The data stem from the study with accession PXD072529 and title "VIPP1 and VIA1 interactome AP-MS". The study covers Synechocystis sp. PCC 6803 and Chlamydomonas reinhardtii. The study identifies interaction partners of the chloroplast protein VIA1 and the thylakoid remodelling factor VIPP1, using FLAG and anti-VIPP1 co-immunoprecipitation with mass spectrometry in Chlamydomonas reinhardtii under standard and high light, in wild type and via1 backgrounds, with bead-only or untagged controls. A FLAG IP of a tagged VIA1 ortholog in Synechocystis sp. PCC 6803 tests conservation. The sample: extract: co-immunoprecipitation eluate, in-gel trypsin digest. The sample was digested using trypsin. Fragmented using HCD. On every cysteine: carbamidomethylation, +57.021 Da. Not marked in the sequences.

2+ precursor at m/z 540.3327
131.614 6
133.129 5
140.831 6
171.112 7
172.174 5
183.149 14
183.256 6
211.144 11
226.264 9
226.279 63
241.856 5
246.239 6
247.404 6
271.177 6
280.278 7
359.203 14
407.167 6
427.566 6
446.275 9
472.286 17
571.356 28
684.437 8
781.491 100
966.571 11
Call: LGQPLVISPR
Probability correct: 99%
Other contenders: nothing close
Modifications: none | Calculated mass: 1078.6499 Da | From protein: DNA-directed RNA polymerase subunit beta'' (rpoC2, Q7PCJ6) | Protein positions: 2635-2644 | Taxon: Chlamydomonas reinhardtii | Neutral mass: 1078.651 Da
Ion assignments: 781.491 [y7], 571.356 [y5], 472.286 [y4], 183.149 [PL-CO internal], 359.203 [y3], 211.144 [PL internal], 966.571 [y9], 446.275 [y8-H2O++], 684.437 [y6], 171.112 [b2], 271.177 [a3]